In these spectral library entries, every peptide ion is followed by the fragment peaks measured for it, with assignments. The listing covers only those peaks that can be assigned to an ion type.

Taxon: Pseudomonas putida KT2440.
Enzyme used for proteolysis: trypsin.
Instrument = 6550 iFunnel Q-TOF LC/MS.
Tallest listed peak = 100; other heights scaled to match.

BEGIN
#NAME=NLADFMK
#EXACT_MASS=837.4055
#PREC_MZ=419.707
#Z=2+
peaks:
200.142;100 a2
611.284;81 y5
86.097;76 imm L/I
228.137;54 b2
147.114;26 y1
88.040;20 imm D
540.248;17 y4
411.195;12 prec-NH3++
724.371;11 y6
130.087;8 y1-NH3
362.690;7 y6++
410.705;7 prec-H2O++
120.081;7 imm F
104.053;6 imm M
278.150;6 y2
425.222;6 y3
END
Match probability: 99%

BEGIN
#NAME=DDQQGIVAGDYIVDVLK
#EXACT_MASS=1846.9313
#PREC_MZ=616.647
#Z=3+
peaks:
72.081;100 imm V
136.076;96 imm Y
657.283;73 b6
573.360;67 y5
86.096;60 imm L/I
686.443;50 y6
544.200;48 b5
756.351;42 b7
1021.553;40 y9
244.091;39 int DQ
596.334;30 y11++
849.502;30 y7
129.065;28 int AG
231.059;27 b2
101.071;26 imm Q
546.798;23 y10++
425.256;22 y7++
474.292;21 y4
487.176;20 b4
147.112;18 y1
1092.588;13 y10
640.259;13 b6-NH3
343.159;12 int VAGD
427.252;10 int IVDV
END
Match probability: 99%

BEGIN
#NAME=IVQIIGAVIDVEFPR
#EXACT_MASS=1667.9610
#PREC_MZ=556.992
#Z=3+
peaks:
86.097;100 imm L/I
72.080;71 imm V
762.369;23 y6
229.117;23 int ID
228.133;20 int VQ
120.081;20 imm F
548.288;17 y4
647.351;16 y5
213.157;16 b2
794.517;13 b8
272.172;12 y2
695.444;11 b7
454.305;11 b4
175.117;10 y1
875.460;10 y7
328.187;9 int VID
102.053;9 imm E
215.101;9 int DV
567.388;8 b5
END
Match probability: 99%